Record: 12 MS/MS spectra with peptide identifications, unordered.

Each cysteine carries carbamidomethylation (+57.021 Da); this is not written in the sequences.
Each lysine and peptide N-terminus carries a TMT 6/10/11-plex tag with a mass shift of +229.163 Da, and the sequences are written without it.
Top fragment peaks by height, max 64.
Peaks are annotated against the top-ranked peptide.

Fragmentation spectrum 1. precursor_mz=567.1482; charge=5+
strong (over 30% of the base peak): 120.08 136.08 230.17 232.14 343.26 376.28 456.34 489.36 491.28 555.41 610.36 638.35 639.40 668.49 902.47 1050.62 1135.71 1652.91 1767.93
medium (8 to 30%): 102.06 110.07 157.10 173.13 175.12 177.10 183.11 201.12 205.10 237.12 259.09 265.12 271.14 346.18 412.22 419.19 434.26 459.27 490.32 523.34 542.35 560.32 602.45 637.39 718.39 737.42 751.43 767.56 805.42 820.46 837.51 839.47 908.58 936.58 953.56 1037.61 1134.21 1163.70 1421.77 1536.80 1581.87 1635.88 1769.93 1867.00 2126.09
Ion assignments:
ion	m/z
y1+	175.12
y3+	346.18
y4+	459.27
y5+	560.32
y7+	718.39
y8+	805.42
y9+	902.47
b1+	343.26
b2+	456.34
b3+	555.41
b4+	668.49
b5+	767.56
internal-PTVN	412.22
internal-PSK	542.35
internal-PPSK	639.40
internal-PPSKPT	837.51
tag ion	230.17
Shortlist:
  LIVLVPPSKPTVNIPSSATIGNR, 0.99
Mods: only the fixed ones
Elemental formula: C123[13C]8H225N31[15N]2O35
Backbone bonds with an ion: 12 of 22
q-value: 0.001
Measured neutral mass: 2830.705 Da
Residues the ladder does not order: P6-I14, S17-A18, G21-N22

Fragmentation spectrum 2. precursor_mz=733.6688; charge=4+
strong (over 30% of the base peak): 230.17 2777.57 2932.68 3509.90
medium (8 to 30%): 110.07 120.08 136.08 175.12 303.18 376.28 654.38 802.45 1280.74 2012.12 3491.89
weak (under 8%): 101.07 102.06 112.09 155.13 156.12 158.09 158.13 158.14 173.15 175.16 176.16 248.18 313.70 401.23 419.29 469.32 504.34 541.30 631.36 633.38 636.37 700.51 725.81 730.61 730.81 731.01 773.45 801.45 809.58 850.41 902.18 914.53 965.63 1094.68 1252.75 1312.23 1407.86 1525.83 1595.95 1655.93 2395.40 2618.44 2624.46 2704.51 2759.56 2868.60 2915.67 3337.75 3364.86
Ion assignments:
ion	m/z
y1+	376.28
y2+	504.34
y3+	633.38
b3+	541.30
b4+	654.38
b5+	801.45
b5++	401.23
b6+	914.53
b4-H2O+	636.37
a5+	773.45
imm(Q)	101.07
imm(E)	102.06
imm(H)	110.07
imm(F)	120.08
tag ion	230.17
Shortlist:
  SHSIFLINVKQENTQTEQK, 0.90
Mods: only the fixed ones
Elemental formula: C121[13C]12H218N31[15N]3O39
Backbone bonds with an ion: 7 of 18
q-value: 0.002
Measured neutral mass: 2930.646 Da
Residues the ladder does not order: S1-S3, I7-T16

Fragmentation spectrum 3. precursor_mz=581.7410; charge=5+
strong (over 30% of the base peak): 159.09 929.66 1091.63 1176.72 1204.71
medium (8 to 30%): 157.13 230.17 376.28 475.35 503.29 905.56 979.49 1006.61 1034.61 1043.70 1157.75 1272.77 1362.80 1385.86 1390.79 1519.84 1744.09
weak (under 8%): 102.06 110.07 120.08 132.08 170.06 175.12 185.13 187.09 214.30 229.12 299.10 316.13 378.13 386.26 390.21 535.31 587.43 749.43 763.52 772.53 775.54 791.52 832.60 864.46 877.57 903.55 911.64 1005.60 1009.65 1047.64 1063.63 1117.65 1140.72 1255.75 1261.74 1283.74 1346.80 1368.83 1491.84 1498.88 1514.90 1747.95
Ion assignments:
ion	m/z
y1+	376.28
y2+	475.35
y3+	832.60
y4+	929.66
y5+	1043.70
y6+	1157.75
y7+	1272.77
y8+	1385.86
y9+	1514.90
b1+	587.43
b3+	791.52
b4+	905.56
b5+	1034.61
b6+	1091.63
b7+	1204.71
b8+	1390.79
b9+	1519.84
b11+	1747.95
y4-H2O+	911.64
y6-NH3+	1140.72
y7-NH3+	1255.75
y8-NH3+	1368.83
y9-NH3++	749.43
a3+	763.52
a4+	877.57
a5+	1006.61
a6+	1063.63
a7+	1176.72
a8+	1362.80
a9+	1491.84
internal-ID	229.12
internal-WE	316.13
imm(E)	102.06
imm(F)	120.08
imm(W)	159.09
tag ion	230.17
Shortlist:
  KGFNEGLWEIDNNPKVK, 0.99
Mods: only the fixed ones
Elemental formula: C122[13C]16H218N28[15N]4O35
Backbone bonds with an ion: 15 of 16
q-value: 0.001
Measured neutral mass: 2903.669 Da
Residues the ladder does not order: G2-F3

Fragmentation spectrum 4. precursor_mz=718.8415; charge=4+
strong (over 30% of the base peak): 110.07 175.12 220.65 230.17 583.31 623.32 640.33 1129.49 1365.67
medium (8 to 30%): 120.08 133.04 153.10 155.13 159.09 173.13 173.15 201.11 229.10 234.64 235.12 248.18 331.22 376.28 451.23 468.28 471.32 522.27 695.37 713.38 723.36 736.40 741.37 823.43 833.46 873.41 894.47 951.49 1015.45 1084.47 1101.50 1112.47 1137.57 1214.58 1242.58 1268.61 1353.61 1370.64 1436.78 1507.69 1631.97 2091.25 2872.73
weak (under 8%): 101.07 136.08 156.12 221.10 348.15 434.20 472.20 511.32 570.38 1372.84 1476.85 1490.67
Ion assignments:
ion	m/z
y1+	175.12
y3+	451.23
y4+	522.27
y5+	623.32
y6+	736.40
y7+	823.43
y8+	894.47
y9+	951.49
y10+	1137.57
y11+	1268.61
y12+	1365.67
b1+	331.22
b2+	468.28
b2++	234.64
b3+	583.31
b4+	640.33
b5+	741.37
b7+	1015.45
b8+	1129.49
b9+	1242.58
b10+	1370.64
b11+	1507.69
y3-NH3+	434.20
b5-H2O+	723.36
b8-NH3+	1112.47
b10-NH3+	1353.61
b11-NH3+	1490.67
a5+	713.38
a8+	1101.50
a9+	1214.58
internal-PM-CO	201.11
internal-PM	229.10
internal-HP	235.12
internal-PMWG	472.20
imm(Q)	101.07
imm(H)	110.07
imm(F)	120.08
imm(C(cam))	133.04
imm(W)	159.09
tag ion	230.17
Shortlist:
  THDGTCNNLQHPMWGASLTAFER, 0.99
Mods: only the fixed ones
Elemental formula: C120[13C]4H187N36[15N]O38S2
Backbone bonds with an ion: 20 of 22
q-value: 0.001
Measured neutral mass: 2871.337 Da
Residues the ladder does not order: C6-N7, F21-E22

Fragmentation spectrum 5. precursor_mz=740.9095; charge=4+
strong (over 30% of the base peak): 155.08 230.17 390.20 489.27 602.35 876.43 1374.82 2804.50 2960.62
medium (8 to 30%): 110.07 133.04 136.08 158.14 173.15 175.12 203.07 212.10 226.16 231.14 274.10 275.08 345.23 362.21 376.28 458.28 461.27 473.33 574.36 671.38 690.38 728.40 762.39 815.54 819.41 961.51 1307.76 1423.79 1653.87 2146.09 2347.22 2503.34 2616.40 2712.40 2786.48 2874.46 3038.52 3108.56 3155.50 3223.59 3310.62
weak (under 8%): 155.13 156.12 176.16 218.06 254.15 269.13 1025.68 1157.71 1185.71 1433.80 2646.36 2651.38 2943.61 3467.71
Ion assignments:
ion	m/z
y1+	175.12
y3+	345.23
y9+	1307.76
y16+	2146.09
y17+	2503.34
b2+	458.28
b3+	815.54
b5+	1025.68
b6+	1185.71
b10+	1653.87
b16+	2616.40
a6+	1157.71
parent+	2960.62
imm(H)	110.07
imm(C(cam))	133.04
tag ion	230.17
Shortlist:
  IDKPLCHSEDEKLSFEAVR, 0.90
Mods: only the fixed ones
Elemental formula: C122[13C]12H217N30[15N]3O39S
Backbone bonds with an ion: 7 of 18
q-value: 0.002
Measured neutral mass: 2959.609 Da
Residues the ladder does not order: I1-D2, P4-L5, H7-D10, E11-E16, A17-V18

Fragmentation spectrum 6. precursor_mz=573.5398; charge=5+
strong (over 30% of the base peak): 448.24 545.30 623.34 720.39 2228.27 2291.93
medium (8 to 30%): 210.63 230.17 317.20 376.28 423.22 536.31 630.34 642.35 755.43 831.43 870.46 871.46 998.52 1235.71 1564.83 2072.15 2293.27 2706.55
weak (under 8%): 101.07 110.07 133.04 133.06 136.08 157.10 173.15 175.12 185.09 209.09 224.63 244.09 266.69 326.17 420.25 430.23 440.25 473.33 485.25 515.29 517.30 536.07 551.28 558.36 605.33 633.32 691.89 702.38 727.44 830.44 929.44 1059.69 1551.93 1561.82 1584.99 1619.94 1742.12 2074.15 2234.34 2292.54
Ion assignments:
ion	m/z
y1+	376.28
y2+	473.33
y6+	1059.69
y10+	1742.12
y14+	2234.34
b3+	630.34
b16-H2O++	1235.71
imm(Y)	136.08
tag ion	230.17
Shortlist:
  REDYESLPKEVASAKPK, 0.90
Mods: only the fixed ones
Elemental formula: C117[13C]16H219N27[15N]4O37
Backbone bonds with an ion: 5 of 16
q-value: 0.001
Measured neutral mass: 2862.663 Da
Residues the ladder does not order: R1-D3, Y4-L7, P8-V11, A12-K15

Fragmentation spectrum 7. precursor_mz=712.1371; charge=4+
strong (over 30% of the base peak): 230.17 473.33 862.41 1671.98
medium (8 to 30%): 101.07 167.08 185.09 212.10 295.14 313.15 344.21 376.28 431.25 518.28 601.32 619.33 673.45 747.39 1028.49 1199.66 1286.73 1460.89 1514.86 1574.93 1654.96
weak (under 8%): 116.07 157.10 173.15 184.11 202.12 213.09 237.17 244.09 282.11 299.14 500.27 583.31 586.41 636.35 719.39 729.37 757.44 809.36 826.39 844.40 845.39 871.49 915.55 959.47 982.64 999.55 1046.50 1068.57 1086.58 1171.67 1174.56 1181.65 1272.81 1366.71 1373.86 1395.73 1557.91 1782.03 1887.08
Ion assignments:
ion	m/z
y1+	376.28
y2+	473.33
y2++	237.17
y3+	586.41
y4+	673.45
y6+	915.55
y7+	1272.81
y8+	1373.86
y9+	1460.89
y10+	1574.93
y11+	1671.98
y13+	1887.08
b1+	344.21
b2+	431.25
b3+	518.28
b4+	619.33
b5+	747.39
b6+	862.41
b7+	959.47
b8+	1046.50
b9+	1174.56
y10-NH3+	1557.91
y11-NH3+	1654.96
y12-H2O+	1782.03
b3-H2O+	500.27
b4-H2O+	601.32
b5-H2O+	729.37
b6-H2O+	844.40
b6-NH3+	845.39
b8-H2O+	1028.49
a5+	719.39
internal-PS-CO	157.10
internal-PS-H2O	167.08
internal-PN-CO	184.11
internal-PS	185.09
internal-PN	212.10
internal-DP	213.09
internal-QD	244.09
internal-PSQ-H2O	295.14
internal-PNS	299.14
internal-PSQ	313.15
internal-PNSTK	757.44
internal-PNSTKN	871.49
imm(Q)	101.07
tag ion	230.17
Shortlist:
  NSSTQDPSQPNSTKNQSLPK, 0.99
Mods: only the fixed ones
Elemental formula: C111[13C]12H204N31[15N]3O42
Backbone bonds with an ion: 18 of 19
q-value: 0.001
Measured neutral mass: 2844.519 Da
Residues the ladder does not order: N15-Q16

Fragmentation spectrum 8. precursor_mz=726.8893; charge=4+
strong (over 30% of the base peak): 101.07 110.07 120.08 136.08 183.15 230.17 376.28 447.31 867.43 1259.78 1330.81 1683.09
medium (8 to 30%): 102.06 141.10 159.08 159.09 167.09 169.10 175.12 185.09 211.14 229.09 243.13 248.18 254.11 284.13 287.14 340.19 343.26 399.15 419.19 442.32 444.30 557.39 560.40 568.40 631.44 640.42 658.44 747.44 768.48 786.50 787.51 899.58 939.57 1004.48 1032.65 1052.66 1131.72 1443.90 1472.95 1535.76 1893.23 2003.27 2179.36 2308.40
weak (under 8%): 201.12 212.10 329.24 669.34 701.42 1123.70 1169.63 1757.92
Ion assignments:
ion	m/z
y1+	175.12
y7+	867.43
y8+	1004.48
y13+	1535.76
b1+	343.26
b2+	444.30
b3+	557.39
b4+	658.44
b5+	786.50
b6+	899.58
b4-H2O+	640.42
b5-H2O+	768.48
internal-PSSF	419.19
internal-PSSFLH	669.34
imm(Q)	101.07
imm(E)	102.06
imm(H)	110.07
imm(F)	120.08
imm(W)	159.09
tag ion	230.17
Shortlist:
  LTITQLENNIPSSFLHPNWASHR, 0.90
Mods: only the fixed ones
Elemental formula: C128[13C]4H203N36[15N]O37
Backbone bonds with an ion: 10 of 22
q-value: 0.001
Measured neutral mass: 2903.528 Da
Residues the ladder does not order: E7-I10, P11-L15, P17-H22

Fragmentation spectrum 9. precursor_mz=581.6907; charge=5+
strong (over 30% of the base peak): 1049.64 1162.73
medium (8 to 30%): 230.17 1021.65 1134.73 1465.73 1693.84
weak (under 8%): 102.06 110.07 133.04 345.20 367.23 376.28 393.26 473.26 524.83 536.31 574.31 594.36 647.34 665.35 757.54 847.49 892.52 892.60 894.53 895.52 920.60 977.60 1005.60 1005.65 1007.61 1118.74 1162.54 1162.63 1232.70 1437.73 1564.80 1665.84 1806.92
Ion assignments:
ion	m/z
y1+	376.28
y2+	536.31
y3+	665.35
b1+	367.23
b3+	594.36
b10+	1465.73
b11+	1564.80
b12+	1693.84
b13+	1806.92
y3-H2O+	647.34
a10+	1437.73
a12+	1665.84
imm(E)	102.06
imm(H)	110.07
imm(C(cam))	133.04
tag ion	230.17
Shortlist:
  HQVLNDRDEEVELCSSVECK, 0.90
Mods: only the fixed ones
Elemental formula: C114[13C]8H200N32[15N]2O43S2
Backbone bonds with an ion: 9 of 19
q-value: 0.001
Measured neutral mass: 2903.417 Da
Residues the ladder does not order: Q2-V3, L4-E10, C14-V17

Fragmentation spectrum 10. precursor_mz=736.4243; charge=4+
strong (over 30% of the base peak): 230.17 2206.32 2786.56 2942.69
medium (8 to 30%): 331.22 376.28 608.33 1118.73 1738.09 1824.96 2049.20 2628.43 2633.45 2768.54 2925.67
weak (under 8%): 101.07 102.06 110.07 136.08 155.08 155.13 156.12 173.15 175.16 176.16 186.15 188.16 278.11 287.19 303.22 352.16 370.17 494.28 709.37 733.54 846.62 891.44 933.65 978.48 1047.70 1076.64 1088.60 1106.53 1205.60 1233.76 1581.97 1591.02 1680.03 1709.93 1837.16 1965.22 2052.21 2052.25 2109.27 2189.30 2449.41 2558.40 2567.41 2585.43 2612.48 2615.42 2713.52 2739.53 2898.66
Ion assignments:
ion	m/z
y1+	376.28
y2+	733.54
y3+	846.62
y4+	933.65
y5+	1047.70
y6+	1118.73
y7+	1233.76
y8+	1591.02
y9+	1738.09
y10+	1837.16
y11+	1965.22
y12+	2052.25
y13+	2109.27
y14+	2206.32
y16+	2449.41
y17+	2612.48
b1+	331.22
b2+	494.28
b3+	608.33
b6+	891.44
b7+	978.48
b8+	1106.53
b9+	1205.60
b11+	1709.93
b12+	1824.96
b17+	2567.41
y14-NH3+	2189.30
a1+	303.22
parent+	2942.69
internal-PGSQ	370.17
imm(Q)	101.07
imm(E)	102.06
imm(Y)	136.08
tag ion	230.17
Shortlist:
  TYNEPGSQVFKDANSIKK, 0.99
Mods: only the fixed ones
Elemental formula: C121[13C]16H220N28[15N]4O38
Backbone bonds with an ion: 17 of 17
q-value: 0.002
Measured neutral mass: 2941.668 Da
Residues the ladder does not order: none

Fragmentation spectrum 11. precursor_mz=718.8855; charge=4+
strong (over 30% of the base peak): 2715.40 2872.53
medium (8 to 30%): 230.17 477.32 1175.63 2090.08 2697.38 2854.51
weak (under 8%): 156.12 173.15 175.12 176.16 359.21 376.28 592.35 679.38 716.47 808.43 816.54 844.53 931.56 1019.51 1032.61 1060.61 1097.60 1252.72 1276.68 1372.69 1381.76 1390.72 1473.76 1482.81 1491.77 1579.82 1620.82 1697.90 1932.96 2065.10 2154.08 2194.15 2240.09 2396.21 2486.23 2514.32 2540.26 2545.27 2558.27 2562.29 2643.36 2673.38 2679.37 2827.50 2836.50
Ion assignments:
ion	m/z
y1+	376.28
y2+	477.32
y3+	592.35
y4+	679.38
y5+	808.43
y7+	1252.72
y8+	1381.76
y9+	1482.81
y11+	1697.90
y16+	2514.32
b1+	359.21
b2+	716.47
b3+	844.53
b4+	931.56
b5+	1060.61
b6+	1175.63
b7+	1276.68
b8+	1390.72
b9+	1491.77
b10+	1620.82
b12+	2065.10
b13+	2194.15
b15+	2396.21
y10-NH3+	1579.82
b9-H2O+	1473.76
a3+	816.54
a5+	1032.61
parent+	2872.53
tag ion	230.17
Shortlist:
  EKQSEDTNTESKESDTK, 0.99
Mods: only the fixed ones
Elemental formula: C108[13C]16H206N26[15N]4O46
Backbone bonds with an ion: 15 of 16
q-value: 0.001
Measured neutral mass: 2871.513 Da
Residues the ladder does not order: S11-K12

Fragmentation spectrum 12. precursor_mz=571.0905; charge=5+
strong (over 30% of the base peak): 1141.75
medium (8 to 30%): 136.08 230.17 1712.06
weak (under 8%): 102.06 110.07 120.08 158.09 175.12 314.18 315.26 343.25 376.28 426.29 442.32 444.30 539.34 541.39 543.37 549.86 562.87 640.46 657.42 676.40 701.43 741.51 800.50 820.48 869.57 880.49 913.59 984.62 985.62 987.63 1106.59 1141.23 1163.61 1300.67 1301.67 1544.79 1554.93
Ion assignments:
ion	m/z
y1+	376.28
y2+	539.34
y3+	676.40
y5+	880.49
y7+	1106.59
y8+	1163.61
y9+	1300.67
b1+	343.25
b2+	444.30
b3+	543.37
b4+	657.42
b5+	820.48
b2-H2O+	426.29
a1+	315.26
imm(E)	102.06
imm(H)	110.07
imm(F)	120.08
imm(Y)	136.08
tag ion	230.17
Shortlist:
  LTVNYEQCASGVHGPEGFHYK, 0.99
Mods: only the fixed ones
Elemental formula: C122[13C]8H193N31[15N]2O37S
Backbone bonds with an ion: 12 of 20
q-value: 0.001
Measured neutral mass: 2850.416 Da
Residues the ladder does not order: E6-V12, P15-E16, G17-F18

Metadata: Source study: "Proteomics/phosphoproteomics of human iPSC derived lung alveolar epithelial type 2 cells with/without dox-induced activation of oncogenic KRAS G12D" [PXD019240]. Sample origin: Homo sapiens. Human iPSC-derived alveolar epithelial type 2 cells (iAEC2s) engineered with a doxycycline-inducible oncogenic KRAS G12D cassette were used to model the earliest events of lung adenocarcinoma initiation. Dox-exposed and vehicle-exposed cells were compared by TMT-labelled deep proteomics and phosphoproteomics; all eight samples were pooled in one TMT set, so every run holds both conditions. The digesting enzyme was trypsin. The spectra were recorded on Q Exactive HF-X. Peaks come from MaxQuant's processed lists, in which most multiply charged fragments are given as 1+.